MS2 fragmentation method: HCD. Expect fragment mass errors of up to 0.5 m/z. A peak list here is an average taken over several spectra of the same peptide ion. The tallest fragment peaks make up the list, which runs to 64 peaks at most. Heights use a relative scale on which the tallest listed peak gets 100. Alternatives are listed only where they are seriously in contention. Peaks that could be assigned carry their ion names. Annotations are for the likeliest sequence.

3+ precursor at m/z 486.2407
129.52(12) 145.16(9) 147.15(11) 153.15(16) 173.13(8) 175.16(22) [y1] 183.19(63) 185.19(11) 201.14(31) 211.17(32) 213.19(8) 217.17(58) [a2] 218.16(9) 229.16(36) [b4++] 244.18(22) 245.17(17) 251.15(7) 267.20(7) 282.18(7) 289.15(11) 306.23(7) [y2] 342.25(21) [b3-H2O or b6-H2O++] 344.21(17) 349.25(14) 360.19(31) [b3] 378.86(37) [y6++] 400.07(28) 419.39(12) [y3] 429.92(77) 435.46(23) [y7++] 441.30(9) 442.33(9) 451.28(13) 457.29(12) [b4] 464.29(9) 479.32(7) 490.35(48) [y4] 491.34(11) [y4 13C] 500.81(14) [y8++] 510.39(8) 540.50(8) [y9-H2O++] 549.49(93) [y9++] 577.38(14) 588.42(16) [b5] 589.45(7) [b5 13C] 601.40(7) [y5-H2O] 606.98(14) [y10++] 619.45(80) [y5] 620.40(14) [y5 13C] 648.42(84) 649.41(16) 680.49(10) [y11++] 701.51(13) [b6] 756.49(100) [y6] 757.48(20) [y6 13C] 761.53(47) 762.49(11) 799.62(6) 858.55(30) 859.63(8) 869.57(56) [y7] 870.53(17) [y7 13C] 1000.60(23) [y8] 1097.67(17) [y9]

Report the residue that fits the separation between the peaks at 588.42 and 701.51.
gap=113.09; residue=leucine or isoleucine (L/I); residue mass=113.08

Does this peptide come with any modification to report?
No modifications to list.

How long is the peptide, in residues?
Its length is 12 residues.

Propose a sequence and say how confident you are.
PFDPMLHEAIMR (confidence 99%)

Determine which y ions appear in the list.
y1, y2, y3, y4, y5, y6, y7, y8, y9, y10 and y11.

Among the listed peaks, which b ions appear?
b3, b4, b5 and b6.